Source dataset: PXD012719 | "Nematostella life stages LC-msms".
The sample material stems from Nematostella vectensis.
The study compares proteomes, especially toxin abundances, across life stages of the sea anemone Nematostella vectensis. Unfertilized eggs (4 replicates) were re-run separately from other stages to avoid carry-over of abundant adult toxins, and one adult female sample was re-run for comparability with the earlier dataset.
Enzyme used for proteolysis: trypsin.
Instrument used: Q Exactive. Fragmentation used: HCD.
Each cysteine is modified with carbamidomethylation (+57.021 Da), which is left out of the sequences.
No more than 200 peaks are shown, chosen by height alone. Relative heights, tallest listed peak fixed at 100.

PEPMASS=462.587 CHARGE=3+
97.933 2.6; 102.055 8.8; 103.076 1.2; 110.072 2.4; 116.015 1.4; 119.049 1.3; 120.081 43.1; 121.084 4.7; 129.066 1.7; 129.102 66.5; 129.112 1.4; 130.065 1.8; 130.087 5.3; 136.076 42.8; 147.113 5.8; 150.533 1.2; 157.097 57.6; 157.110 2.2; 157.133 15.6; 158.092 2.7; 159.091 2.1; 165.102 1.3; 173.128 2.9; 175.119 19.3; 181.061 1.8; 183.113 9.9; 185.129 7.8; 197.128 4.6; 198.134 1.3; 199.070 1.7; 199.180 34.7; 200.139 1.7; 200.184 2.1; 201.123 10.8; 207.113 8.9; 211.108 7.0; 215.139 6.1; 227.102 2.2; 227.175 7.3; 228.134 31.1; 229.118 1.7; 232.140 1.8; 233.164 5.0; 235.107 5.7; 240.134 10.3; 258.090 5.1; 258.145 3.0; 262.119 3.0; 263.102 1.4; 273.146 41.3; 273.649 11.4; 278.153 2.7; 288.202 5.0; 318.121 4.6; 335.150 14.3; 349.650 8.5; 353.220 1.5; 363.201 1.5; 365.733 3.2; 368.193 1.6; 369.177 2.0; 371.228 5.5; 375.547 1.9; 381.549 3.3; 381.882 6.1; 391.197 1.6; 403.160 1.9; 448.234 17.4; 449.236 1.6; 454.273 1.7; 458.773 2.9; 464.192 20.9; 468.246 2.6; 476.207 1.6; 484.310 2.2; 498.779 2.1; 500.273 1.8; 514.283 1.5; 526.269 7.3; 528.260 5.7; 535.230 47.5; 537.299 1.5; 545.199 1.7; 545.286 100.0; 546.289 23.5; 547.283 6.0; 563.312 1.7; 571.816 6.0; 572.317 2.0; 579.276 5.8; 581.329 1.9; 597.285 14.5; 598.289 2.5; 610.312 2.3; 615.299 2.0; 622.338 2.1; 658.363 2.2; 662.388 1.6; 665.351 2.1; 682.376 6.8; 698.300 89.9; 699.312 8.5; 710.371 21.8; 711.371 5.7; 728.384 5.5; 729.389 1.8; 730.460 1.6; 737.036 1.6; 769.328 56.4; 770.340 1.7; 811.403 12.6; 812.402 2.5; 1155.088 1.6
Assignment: EVEKELLPCLR
Confidence in the match: 99%
Mods: only the fixed ones; Molecular formula: C60H104N16O19S; Calculated monoisotopic mass: 1384.7384 Da; Intensity explained: 30%; Bond coverage: 7 of 10; Taxon: Nematostella vectensis; Observed mass: 1384.739 Da
Assignments: 102.06: a1; 129.11: imm. R; 157.11: y1-H2O; 158.09: y1-NH3; 175.12: y1; 201.12: a2; 211.11: b2-H2O; 229.12: b2; 273.15: y4++; 273.65: y4++ isotope; 288.20: y2; 353.22: internal KEL-H2O; 371.23: internal KEL; 448.23: y3; 449.24: y3 isotope; 468.25: b4-H2O; 484.31: internal KELL; 500.27: internal EKEL; 528.26: y4-NH3; 545.29: y4; 546.29: y4 isotope; 597.29: b5-H2O; 598.29: b5-H2O isotope; 615.30: b5; 710.37: b6-H2O; 711.37: b6-H2O isotope; 728.38: b6; 729.39: b6 isotope